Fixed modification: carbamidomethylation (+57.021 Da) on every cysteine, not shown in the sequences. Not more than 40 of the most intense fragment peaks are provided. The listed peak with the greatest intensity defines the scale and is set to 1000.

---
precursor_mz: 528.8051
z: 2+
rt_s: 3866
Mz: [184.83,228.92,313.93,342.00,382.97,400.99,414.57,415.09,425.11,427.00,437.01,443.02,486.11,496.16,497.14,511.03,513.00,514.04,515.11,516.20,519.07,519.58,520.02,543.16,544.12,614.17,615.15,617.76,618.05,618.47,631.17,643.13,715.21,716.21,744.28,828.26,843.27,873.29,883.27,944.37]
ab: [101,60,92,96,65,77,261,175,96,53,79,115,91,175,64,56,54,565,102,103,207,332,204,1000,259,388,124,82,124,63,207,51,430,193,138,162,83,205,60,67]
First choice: LDITAPLTGR [fairly high]
Mods: none
Calculated mass: 1055.5975 Da
Precursor mass error: -1.8 ppm
Matched intensity: 70%
Bond coverage: 4 of 9
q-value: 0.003
Neutral mass: 1055.596 Da
Fragment annotation:
b(2) 228.92
a(3) 313.93
b(3) 342.00
y(8)++ 414.57
a(4) 415.09
b(4)-H2O 425.11
b(4) 443.02
a(5) 486.11
b(5)-H2O 496.16
b(5)-H2O isotope 497.14
b(5) 514.04
b(5) isotope 515.11
parent-H2O++ 519.58
y(5) 543.16
y(5) isotope 544.12
y(6) 614.17
y(6) isotope 615.15
y(7) 715.21
y(7) isotope 716.21
y(8) 828.26

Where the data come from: The sample was taken from Rhizobium cf. leguminosarum. Experimental condition: material: whole cell lysate; treatment: sulfoquinovose. The sample was digested using trypsin. Spectra were recorded on LTQ Orbitrap Elite using CID fragmentation. Fragment masses are of low resolution, good to about 0.5 m/z.